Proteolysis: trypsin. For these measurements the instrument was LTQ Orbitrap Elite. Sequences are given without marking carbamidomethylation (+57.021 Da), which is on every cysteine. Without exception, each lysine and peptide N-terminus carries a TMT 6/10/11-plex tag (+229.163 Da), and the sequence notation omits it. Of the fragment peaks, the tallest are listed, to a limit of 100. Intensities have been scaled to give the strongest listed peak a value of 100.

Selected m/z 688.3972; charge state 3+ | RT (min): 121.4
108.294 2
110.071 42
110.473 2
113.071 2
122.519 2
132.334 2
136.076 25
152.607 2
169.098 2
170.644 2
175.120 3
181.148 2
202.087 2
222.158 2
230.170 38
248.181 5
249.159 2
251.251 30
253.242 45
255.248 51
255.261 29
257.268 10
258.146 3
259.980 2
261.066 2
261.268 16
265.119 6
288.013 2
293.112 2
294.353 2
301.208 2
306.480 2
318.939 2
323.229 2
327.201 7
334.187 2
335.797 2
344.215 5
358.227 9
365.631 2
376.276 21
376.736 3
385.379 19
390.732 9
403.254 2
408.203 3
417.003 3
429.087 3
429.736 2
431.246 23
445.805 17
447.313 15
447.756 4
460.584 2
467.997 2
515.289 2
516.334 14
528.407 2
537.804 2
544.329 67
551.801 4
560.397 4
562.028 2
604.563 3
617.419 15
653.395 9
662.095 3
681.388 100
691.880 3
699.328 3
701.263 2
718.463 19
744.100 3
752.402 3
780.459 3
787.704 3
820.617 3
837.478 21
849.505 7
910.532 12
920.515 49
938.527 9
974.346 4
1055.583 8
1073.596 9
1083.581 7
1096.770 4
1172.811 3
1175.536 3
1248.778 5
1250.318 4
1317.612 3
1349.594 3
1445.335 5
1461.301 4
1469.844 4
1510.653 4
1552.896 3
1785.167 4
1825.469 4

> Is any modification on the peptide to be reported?
No, none to report.

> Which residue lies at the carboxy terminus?
K, that is, lysine.

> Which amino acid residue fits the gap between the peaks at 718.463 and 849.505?
A difference of 131.042 is observed; it matches methionine (M), residue mass 131.040.

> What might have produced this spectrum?
NSLHVGTYLMTGLAK
Match confidence: confident

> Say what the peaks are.
110.071 is immonium H | 136.076 is immonium Y | 230.170 is intact tag | 258.146 is internal VGT | 265.119 is internal TY | 344.215 is b1 | 376.276 is y1 | 390.732 is b5^2+ | 403.254 is a2 | 431.246 is b2 | 447.313 is y2 | 516.334 is a3 | 544.329 is b3 | 560.397 is y3 | 617.419 is y4 | 653.395 is a4 | 681.388 is b4 | 718.463 is y5 | 752.402 is b12^2+ | 780.459 is b5 | 837.478 is b6 | 849.505 is y6 | 910.532 is a7 | 920.515 is b7-H2O | 938.527 is b7 | 1083.581 is b8-H2O